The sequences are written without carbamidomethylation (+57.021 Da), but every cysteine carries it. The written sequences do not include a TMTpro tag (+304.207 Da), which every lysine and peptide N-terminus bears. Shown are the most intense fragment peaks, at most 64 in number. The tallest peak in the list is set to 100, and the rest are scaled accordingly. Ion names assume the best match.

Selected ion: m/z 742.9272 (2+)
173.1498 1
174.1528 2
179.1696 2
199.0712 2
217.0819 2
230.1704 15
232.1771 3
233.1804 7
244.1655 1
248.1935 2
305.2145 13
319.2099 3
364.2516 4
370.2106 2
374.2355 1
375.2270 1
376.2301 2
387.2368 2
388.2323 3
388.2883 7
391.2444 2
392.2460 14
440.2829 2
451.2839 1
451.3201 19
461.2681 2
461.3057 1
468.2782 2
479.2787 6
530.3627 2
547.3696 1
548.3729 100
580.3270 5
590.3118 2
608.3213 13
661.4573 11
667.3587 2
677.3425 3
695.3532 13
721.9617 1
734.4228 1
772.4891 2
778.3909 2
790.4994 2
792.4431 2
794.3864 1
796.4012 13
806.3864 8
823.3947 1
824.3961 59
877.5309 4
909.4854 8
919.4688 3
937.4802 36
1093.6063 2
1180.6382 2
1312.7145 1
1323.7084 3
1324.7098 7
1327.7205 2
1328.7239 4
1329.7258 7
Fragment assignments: y2 = 548.3729, b5 = 824.3961, b6 = 937.4802, y1 = 451.3201, b1 = 392.2460, b3 = 608.3213, a5 = 796.4012, b4 = 695.3532, whole tag = 305.2145, y3 = 661.4573, b5-H2O = 806.3864, a6 = 909.4854, b2 = 479.2787, a3 = 580.3270, y5 = 877.5309, a1 = 364.2516, b6-H2O = 919.4688, b4-H2O = 677.3425, y7 = 1093.6063, y4-NH3(2+) = 387.2368, SE internal = 217.0819, y4 = 790.4994, y4-H2O = 772.4891, a4 = 667.3587, b3-H2O = 590.3118, y2-H2O = 530.3627, b2-H2O = 461.2681, SE-H2O internal = 199.0712, a2 = 451.2839
Peptide call: SSESELPK, secure
Molecular formula: C52[13C]14H111N11[15N]4O22; Explained intensity: 79%; Bonds covered: 7 of 7; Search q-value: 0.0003; Neutral mass: 1483.840 Da; Order taken from the database: none

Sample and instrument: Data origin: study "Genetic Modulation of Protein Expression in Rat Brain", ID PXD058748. Source organism: Rattus norvegicus. Sample details: material: whole brain. The sample was digested using trypsin. Acquisition details: instrument Orbitrap Fusion, fragmentation HCD.